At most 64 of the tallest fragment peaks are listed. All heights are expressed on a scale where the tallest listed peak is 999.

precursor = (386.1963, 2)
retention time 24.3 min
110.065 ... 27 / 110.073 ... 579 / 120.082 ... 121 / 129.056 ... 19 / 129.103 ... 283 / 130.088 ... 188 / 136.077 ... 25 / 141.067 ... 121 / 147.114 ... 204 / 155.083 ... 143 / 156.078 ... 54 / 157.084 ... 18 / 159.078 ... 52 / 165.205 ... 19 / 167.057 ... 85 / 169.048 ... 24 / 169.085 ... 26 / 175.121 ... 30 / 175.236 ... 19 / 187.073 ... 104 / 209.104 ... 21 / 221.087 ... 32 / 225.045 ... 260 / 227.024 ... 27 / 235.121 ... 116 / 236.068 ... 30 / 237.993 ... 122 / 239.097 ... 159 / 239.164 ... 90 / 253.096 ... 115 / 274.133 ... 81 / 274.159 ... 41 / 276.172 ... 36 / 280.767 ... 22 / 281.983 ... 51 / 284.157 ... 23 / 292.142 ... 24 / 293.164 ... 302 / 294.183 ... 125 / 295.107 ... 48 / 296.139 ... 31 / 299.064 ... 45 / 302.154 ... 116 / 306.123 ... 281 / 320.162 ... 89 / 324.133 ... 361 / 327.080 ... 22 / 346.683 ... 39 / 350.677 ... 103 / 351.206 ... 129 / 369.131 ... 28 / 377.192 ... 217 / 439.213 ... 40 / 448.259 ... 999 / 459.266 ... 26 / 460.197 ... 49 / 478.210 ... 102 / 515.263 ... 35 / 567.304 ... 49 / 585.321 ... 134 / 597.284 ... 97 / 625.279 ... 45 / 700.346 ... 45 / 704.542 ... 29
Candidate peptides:
- ADHPGFK 99%
Molecular formula: C35H50N10O10 | Calculated mass: 770.3711 Da | Mass error: +8.9 ppm | Bond coverage: 6 of 6 | Observed mass: 770.378 Da | Order not fixed by the main ion series: none
Ions assigned:
H immonium	110.073
F immonium	120.082
y1-H2O	129.103
y1-NH3	130.088
y1	147.114
int(PG)	155.083
a2	159.078
b2	187.073
int(HP)	235.121
int(DH)	253.096
y2-H2O	276.172
int(HPG)	292.142
y5^2+	293.164
y2	294.183
a3	296.139
int(PGF)	302.154
b3-H2O	306.123
b3	324.133
y6^2+	350.677
y3	351.206
precursor-H2O^2+	377.192
int(HPGF)	439.213
y4	448.259
b5-H2O	460.197
b5	478.210
y5	585.321
a6	597.284
b6	625.279
y6	700.346

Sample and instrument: The analysed material came from Homo sapiens. Fragmentation mode: HCD.